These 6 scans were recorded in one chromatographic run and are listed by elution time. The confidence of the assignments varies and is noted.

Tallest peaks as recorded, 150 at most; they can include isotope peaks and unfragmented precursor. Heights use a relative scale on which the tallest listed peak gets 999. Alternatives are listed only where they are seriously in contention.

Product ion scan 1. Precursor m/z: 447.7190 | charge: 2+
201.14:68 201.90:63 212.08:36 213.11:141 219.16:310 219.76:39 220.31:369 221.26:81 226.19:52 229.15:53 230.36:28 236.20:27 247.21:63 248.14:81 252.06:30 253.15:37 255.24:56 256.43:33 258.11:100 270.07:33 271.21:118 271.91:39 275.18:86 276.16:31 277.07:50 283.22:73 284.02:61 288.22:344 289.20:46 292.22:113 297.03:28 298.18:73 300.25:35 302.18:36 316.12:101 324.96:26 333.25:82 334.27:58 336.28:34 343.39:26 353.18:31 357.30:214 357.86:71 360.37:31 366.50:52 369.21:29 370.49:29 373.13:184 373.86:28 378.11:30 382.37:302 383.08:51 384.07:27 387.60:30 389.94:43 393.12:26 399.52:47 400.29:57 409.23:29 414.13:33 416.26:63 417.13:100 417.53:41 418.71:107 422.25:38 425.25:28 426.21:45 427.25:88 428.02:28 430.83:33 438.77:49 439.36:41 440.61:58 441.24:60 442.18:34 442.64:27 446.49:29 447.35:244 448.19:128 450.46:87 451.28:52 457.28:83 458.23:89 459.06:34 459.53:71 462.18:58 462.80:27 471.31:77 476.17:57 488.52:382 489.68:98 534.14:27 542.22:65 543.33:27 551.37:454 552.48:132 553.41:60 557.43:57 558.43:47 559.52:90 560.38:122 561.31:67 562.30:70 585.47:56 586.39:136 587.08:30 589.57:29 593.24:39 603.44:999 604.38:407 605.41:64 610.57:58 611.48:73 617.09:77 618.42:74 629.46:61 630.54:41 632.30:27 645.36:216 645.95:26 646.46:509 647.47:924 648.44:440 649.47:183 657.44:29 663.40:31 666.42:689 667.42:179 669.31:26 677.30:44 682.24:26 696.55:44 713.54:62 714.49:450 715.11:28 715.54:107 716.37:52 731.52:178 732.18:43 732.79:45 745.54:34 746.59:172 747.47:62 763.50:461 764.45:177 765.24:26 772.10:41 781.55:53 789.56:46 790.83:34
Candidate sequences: unknown
Neutral mass: 893.423 Da

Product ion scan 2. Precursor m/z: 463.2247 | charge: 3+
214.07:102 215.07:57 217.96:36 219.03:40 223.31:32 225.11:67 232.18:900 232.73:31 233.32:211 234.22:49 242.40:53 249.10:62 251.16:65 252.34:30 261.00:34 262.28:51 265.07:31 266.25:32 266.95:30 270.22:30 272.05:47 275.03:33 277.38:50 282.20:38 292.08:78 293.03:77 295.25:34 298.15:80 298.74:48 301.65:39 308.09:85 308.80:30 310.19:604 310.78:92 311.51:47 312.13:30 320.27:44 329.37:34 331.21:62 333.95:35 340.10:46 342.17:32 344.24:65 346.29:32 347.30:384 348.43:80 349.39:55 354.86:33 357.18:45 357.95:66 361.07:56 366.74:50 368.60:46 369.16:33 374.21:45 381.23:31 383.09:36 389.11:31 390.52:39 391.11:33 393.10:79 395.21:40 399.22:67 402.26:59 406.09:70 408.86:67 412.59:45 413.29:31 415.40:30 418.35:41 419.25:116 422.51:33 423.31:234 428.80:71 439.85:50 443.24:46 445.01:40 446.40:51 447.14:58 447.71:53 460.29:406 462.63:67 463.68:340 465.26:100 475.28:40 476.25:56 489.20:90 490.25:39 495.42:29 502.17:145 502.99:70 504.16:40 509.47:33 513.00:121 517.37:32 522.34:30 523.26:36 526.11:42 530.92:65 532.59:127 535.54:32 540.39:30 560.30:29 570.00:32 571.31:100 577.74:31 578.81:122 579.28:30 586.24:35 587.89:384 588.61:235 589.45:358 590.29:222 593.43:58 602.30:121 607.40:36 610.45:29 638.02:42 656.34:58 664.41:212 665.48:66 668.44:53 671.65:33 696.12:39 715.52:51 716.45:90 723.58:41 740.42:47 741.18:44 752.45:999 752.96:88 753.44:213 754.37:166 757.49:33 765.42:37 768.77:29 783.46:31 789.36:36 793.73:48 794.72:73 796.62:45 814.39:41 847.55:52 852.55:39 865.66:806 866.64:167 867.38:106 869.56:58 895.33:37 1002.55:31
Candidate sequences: no reliable match
Neutral mass: 1386.652 Da

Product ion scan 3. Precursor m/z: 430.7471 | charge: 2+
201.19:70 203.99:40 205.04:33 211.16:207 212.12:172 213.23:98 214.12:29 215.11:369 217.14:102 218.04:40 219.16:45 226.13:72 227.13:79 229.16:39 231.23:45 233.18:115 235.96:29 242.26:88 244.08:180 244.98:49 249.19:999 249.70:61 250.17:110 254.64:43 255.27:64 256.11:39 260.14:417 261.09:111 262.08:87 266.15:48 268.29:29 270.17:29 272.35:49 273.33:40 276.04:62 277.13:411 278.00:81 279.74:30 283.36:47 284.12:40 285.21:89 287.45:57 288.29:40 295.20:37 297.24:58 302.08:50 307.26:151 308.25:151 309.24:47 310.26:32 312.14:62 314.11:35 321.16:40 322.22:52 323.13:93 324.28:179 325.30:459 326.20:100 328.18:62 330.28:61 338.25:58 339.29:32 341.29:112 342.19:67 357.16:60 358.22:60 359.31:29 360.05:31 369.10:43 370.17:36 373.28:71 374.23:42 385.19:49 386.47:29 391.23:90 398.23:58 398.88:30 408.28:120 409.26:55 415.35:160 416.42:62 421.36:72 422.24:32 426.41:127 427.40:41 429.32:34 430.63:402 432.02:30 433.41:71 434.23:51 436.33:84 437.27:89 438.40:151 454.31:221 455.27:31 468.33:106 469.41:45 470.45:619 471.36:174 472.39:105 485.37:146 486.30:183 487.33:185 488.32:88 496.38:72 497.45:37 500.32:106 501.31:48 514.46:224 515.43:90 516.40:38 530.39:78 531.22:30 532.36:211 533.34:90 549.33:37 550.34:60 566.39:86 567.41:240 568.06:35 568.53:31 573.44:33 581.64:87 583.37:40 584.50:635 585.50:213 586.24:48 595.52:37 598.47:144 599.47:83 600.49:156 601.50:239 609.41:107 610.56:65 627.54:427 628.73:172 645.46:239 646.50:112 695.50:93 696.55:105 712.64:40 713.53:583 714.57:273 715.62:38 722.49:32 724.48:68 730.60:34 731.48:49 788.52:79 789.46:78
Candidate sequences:
1. FENPILK | 0.85
2. something unlisted | 0.15
Explained intensity: 27%; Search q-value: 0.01; Neutral mass: 859.480 Da; Stretches of unproven order: P4-I5, L6-K7
Marked peaks: 242.26 [y2-H2O+], 249.19 [a2+], 260.14 [y2+], 277.13 [b2+], 391.23 [b3+], 470.45 [y4+], 471.36 [y4+ isotope], 584.50 [y5+], 585.50 [y5+ isotope], 601.50 [b5+], 696.55 [b6-H2O+ or y6-NH3+], 713.53 [y6+]

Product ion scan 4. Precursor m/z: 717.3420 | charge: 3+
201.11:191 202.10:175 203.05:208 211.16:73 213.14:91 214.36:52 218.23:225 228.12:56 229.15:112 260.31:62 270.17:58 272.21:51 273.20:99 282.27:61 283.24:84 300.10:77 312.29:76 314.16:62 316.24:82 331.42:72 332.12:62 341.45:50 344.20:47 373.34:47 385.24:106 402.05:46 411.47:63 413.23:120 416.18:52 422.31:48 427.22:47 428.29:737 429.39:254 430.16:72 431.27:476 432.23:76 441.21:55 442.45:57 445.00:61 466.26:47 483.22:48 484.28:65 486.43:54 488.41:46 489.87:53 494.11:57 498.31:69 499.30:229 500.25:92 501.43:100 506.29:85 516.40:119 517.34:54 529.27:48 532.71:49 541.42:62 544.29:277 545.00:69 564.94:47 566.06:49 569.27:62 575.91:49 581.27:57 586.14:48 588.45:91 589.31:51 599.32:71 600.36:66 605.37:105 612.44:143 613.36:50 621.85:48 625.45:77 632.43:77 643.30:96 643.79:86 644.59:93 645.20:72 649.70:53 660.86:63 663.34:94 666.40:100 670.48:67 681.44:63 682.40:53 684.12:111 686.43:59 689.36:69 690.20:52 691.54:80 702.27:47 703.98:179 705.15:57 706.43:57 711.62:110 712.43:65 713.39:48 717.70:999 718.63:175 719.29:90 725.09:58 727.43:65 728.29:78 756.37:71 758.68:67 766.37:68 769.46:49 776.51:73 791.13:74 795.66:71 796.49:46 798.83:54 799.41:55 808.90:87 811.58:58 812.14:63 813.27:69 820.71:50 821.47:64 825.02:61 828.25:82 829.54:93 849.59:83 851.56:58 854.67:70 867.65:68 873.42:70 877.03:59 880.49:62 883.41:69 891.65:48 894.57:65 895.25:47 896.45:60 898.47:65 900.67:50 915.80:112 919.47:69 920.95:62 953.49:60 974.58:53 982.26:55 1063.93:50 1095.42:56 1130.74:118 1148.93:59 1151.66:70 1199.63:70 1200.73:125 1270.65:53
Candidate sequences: none found
Neutral mass: 2149.004 Da

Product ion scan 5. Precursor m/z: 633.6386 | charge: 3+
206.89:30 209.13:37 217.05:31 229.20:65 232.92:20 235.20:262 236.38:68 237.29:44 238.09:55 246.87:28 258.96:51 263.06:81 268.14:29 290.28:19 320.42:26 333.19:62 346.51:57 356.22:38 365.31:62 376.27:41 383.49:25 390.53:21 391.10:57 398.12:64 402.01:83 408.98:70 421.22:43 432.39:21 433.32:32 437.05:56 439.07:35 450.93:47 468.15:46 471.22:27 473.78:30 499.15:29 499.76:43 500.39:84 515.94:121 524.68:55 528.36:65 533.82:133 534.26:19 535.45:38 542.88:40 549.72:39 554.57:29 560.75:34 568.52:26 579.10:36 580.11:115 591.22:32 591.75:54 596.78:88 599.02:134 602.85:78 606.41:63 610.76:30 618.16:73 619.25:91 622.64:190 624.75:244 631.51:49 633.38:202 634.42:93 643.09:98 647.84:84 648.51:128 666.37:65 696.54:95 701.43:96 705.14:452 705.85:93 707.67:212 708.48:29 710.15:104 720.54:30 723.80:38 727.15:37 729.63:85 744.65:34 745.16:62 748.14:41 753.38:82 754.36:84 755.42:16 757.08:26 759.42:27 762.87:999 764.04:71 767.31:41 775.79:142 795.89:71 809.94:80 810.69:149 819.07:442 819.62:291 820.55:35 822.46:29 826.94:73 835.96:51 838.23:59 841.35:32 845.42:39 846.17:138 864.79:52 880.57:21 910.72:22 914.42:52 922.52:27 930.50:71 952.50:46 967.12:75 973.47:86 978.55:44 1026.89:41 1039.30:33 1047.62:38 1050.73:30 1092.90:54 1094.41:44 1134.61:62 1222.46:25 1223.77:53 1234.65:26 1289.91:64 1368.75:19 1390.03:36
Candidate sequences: not identified
Neutral mass: 1897.894 Da

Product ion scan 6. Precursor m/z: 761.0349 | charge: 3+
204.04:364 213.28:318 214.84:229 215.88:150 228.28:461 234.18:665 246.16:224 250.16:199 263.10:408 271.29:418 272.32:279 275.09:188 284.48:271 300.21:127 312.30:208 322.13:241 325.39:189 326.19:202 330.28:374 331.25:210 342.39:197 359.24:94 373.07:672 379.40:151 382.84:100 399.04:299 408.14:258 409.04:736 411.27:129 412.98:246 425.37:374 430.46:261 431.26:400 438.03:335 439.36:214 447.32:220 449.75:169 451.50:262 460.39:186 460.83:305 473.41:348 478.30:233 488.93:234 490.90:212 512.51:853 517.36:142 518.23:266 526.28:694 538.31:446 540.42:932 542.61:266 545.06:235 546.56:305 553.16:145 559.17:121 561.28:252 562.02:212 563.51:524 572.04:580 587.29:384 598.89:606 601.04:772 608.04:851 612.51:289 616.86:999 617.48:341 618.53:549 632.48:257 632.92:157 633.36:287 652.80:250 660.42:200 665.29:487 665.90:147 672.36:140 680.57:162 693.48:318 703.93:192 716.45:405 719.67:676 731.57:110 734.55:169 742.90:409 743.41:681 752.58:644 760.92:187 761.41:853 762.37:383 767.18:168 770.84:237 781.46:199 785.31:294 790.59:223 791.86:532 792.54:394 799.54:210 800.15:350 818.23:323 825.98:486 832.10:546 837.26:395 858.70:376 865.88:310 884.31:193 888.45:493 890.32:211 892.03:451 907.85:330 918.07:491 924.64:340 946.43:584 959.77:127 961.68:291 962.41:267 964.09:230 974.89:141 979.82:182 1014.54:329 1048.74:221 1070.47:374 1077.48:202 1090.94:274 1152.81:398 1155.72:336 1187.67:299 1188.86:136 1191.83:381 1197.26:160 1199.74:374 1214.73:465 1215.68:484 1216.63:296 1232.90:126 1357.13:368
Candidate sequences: no reliable match
Neutral mass: 2280.083 Da

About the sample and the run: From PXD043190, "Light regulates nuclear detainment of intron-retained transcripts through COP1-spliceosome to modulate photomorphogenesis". The sample analysed here came from Arabidopsis thaliana. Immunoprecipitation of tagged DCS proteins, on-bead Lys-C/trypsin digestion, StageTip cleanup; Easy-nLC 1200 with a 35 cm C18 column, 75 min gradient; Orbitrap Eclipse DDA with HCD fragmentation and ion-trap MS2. Conditions of this sample: genotype: DCS4 overexpression (Flag tag); treatment: immunoprecipitation bait DCS4 (Flag tag). Peptides were generated by digestion with trypsin. Fragmentation | HCD. Fragment m/z values are accurate only to about 0.5.